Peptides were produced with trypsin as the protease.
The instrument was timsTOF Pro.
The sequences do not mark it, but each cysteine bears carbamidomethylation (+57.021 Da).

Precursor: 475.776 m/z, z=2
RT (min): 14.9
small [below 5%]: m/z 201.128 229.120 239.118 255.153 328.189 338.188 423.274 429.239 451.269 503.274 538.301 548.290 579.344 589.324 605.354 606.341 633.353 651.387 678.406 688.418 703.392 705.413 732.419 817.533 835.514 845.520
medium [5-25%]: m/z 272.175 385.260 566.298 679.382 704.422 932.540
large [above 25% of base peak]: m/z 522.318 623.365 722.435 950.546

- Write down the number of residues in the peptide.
  Length: 8 residues.

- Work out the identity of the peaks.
  - 272.175: y2 +PR
- 385.260: y3 +I
- 522.318: y4 +H
- 623.365: y5 +T
- 722.435: y6 +V
- 835.514: y7 +I
- 229.120: b2 +DI
- 328.189: b3 +V
- 429.239: b4 +T
- 566.298: b5 +H
- 679.382: b6 +I
- 605.354: y5-H2O
- 606.341: y5-NH3
- 704.422: y6-H2O
- 705.413: y6-NH3
- 548.290: b5-H2O
- 538.301: a5
- 651.387: a6
- 950.546: precursor
- 451.269: IVTH internal

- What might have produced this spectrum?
  DIVTHIPR, 99%